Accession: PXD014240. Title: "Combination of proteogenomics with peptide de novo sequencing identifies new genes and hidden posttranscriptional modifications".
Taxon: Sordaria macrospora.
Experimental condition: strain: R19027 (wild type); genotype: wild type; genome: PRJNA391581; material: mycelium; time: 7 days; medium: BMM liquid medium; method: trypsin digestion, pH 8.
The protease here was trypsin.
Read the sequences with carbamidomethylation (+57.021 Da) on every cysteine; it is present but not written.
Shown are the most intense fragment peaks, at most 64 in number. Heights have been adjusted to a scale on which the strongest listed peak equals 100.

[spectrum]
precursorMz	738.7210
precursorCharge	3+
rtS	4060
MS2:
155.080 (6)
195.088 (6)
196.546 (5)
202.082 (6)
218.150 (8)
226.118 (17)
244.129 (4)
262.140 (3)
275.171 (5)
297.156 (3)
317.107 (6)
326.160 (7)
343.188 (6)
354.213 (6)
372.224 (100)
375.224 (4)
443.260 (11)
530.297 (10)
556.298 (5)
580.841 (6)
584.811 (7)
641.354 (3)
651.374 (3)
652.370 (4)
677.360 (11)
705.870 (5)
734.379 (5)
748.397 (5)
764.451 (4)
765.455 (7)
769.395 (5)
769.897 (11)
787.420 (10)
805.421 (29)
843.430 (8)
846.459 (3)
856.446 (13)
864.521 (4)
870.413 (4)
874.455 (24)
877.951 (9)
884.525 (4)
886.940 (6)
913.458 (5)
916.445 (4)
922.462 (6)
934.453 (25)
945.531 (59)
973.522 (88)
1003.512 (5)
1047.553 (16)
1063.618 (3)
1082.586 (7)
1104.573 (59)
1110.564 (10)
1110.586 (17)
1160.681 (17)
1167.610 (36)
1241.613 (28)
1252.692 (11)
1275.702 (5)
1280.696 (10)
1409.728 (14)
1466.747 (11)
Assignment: WRFPSLSVHGIEGAFSAPGAK, probability 99%
Monoisotopic mass: 2213.1382 Da
Mass error: +1.4 ppm
Bond coverage: 15 of 20
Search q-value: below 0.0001
Precursor neutral mass: 2213.141 Da
Residues whose order the peaks leave open: W1-R2, F3-L6, A20-K21
Fragment assignments: 155.080 = int(PG) | 195.088 = int(HG) | 218.150 = y2 | 226.118 = int(APG) | 275.171 = y3 | 297.156 = int(APGA) | 326.160 = b2-NH3 | 343.188 = b2 | 354.213 = y4-H2O | 372.224 = y4 | 443.260 = y5 | 530.297 = y6 | 677.360 = y7 | 748.397 = y8 | 769.395 = b14++ | 787.420 = b6 | 805.421 = y9 | 846.459 = a7 | 856.446 = b7-H2O | 874.455 = b7 | 913.458 = b17-NH3++ | 916.445 = y10-H2O | 934.453 = y10 | 945.531 = a8 | 973.522 = b8 | 1047.553 = y11 | 1082.586 = a9 | 1104.573 = y12 | 1110.586 = b9 | 1167.610 = b10 | 1241.613 = y13 | 1252.692 = a11 | 1280.696 = b11 | 1409.728 = b12 | 1466.747 = b13